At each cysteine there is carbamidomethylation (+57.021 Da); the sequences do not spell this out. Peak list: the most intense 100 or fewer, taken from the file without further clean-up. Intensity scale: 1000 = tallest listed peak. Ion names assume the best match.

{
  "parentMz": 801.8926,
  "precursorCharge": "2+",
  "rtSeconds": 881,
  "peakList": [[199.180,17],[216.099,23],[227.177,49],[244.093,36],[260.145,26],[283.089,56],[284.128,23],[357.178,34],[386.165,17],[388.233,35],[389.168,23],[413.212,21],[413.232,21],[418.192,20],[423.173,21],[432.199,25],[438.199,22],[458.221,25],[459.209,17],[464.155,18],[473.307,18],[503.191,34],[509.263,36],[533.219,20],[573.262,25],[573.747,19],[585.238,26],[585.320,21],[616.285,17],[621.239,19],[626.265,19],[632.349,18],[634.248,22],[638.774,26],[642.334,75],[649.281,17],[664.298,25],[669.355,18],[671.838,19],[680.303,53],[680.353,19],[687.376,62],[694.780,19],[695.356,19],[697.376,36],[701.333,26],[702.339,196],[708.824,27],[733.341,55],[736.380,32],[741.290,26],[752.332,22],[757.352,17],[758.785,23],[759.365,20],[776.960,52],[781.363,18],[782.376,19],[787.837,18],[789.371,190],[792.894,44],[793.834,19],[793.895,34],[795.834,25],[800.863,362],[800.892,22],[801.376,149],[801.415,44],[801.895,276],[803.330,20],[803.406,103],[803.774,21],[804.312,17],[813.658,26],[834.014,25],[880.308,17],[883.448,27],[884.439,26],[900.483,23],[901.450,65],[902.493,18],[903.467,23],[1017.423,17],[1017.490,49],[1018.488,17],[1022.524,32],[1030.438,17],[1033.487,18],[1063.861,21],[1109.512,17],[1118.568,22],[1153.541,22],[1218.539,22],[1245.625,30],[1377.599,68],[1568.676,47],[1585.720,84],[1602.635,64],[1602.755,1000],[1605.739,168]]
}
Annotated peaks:
199.180 a2
227.177 b2
680.303 y12-17(2+)
701.333 b6
702.339 y6
789.371 y7
792.894 precursor-18(2+)
801.895 precursor(2+)
883.448 b8-18
884.439 y8-18
901.450 b8
1017.490 y9
1018.488 y9+i
Plausible peptides: {"ILETEDLSPEEATR": "90%"}
Modifications: none; Molecular formula: C67H111N17O28; Calculated monoisotopic mass: 1601.7784 Da; Error: -4.9 ppm; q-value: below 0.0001; Protein match: Transporter, hydrophobe/amphiphile efflux-1 (HAE1) family (Amuc_2030, B2UP69); Organism: Akkermansia muciniphila; Stretches of unproven order: E3-E5, P9-R14
Likely co-fragmented peptide: NELTDEQAEAIAAAR (2+, m/z 801.39): b2 244.093, b3 357.178, y4 388.233, b4 458.221, y9 900.483, b9 1030.438

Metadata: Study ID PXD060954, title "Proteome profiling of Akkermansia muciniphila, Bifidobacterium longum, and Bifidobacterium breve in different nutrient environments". The biological material was derived from Akkermansia muciniphila ATCC BAA-835. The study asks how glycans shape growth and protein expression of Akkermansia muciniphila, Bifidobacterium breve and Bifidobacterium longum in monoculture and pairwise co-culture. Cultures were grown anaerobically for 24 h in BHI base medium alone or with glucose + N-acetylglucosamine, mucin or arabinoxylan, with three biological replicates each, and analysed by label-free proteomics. Sample conditions: strain: ATCC BAA-835; treatment: monoculture; medium: BHI base medium; material: cell pellet; time: 24 h. Digestion protease: trypsin. Analysis was carried out on timsTOF Pro.